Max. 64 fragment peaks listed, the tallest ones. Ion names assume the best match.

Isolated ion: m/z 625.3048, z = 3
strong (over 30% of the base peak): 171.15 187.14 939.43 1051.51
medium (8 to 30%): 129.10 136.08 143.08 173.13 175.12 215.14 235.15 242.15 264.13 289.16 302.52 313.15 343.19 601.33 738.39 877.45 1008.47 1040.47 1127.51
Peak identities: 136.08 [imm(Y)]; 143.08 [int AA]; 175.12 [y1]; 187.14 [a2]; 215.14 [b2]; 242.15 [int LQ]; 289.16 [y2]; 343.19 [b3]; 939.43 [y8]; 1040.47 [y9]; 1127.51 [y10]
Leading candidate: TLQYVAASTPDTEAHNR
Certainty: 90%
Alternatives: nothing close
PTMs: none
Molecular formula: C79H124N24O29
Monoisotopic mass: 1872.8966 Da
Mass error: -2.2 ppm
Matched intensity: 59%
Cleavages seen: 7 of 16
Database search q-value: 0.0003
Precursor neutral mass: 1872.893 Da

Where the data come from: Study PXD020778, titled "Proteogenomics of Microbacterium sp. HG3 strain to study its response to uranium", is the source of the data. The sample comes from Microbacterium sp. Sample conditions: strain: HG3. Enzyme used for proteolysis: trypsin. Mass spectrometer used: Q Exactive HF.